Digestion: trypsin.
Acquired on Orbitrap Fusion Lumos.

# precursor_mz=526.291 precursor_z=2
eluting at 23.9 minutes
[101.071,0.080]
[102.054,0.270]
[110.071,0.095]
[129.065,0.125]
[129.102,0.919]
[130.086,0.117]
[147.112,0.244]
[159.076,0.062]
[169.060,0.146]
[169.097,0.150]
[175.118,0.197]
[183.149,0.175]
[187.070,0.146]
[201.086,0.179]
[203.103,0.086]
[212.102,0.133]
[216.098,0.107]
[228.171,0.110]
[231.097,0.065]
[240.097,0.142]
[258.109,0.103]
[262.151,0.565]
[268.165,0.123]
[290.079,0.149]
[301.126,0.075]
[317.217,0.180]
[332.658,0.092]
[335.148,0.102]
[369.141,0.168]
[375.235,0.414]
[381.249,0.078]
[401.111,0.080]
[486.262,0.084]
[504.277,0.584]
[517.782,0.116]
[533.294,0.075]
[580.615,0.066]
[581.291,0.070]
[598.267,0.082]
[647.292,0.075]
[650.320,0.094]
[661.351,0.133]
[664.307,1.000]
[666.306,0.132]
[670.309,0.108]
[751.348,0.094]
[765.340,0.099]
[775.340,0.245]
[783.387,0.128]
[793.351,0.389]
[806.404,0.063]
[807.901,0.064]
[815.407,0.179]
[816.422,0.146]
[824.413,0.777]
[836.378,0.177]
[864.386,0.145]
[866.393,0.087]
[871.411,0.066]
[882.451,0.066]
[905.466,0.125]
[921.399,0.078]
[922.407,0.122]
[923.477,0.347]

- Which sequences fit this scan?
    KVYQTDGLK 99%

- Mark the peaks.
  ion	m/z
imm(Q)	101.071
y1-H2O	129.102
y1-NH3	130.086
y1	147.112
b2	228.171
y3	317.217
prec-NH3^2+	517.782
y5	533.294
y6	661.351
y7-H2O	806.404
y7	824.413
b8	905.466
y8	923.477
Another precursor seems to contribute: EGAEC(+57.02)ELSR [z=2] - y1 175.118, b2 187.070, b3 258.109, y2 262.151, y3 375.235, y4 504.277, y5 664.307, y6 793.351, y7 864.386